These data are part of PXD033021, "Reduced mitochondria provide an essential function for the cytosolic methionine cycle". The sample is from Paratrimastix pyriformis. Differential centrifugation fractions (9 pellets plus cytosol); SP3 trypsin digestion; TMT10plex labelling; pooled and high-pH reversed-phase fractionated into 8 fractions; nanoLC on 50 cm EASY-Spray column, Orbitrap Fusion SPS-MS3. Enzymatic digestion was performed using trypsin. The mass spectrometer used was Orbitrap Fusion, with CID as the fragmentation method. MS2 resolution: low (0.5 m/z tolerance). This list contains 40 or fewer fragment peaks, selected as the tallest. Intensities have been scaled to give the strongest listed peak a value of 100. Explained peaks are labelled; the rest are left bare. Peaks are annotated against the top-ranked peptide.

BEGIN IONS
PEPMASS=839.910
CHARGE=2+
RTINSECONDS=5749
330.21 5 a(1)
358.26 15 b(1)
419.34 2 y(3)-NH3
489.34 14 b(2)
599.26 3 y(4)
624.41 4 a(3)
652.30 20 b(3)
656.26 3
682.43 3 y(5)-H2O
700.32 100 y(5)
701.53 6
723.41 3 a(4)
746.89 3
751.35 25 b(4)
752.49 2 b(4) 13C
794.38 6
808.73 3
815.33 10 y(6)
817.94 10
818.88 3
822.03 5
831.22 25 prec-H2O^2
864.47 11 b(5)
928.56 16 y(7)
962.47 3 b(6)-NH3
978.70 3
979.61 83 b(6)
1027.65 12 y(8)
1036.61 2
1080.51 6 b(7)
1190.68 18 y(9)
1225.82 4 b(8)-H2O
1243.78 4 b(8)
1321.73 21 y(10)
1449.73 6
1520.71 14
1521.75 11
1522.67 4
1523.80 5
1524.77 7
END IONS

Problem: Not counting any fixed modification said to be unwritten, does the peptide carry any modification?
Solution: Yes. Modification(s): a TMT 6/10/11-plex tag on the N-terminus and carbamidomethylation on C10.

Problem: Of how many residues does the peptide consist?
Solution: 11 residues long.

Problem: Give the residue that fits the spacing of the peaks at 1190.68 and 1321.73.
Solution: A residue mass of 131.04, that of methionine (M), matches the observed gap of 131.05.

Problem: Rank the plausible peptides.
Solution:
1. [TMT6plex]-QMYVIDTYTC[Carbamidomethyl]R, probability 99%

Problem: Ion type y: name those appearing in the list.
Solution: y4, y5, y6, y7, y8, y9 and y10.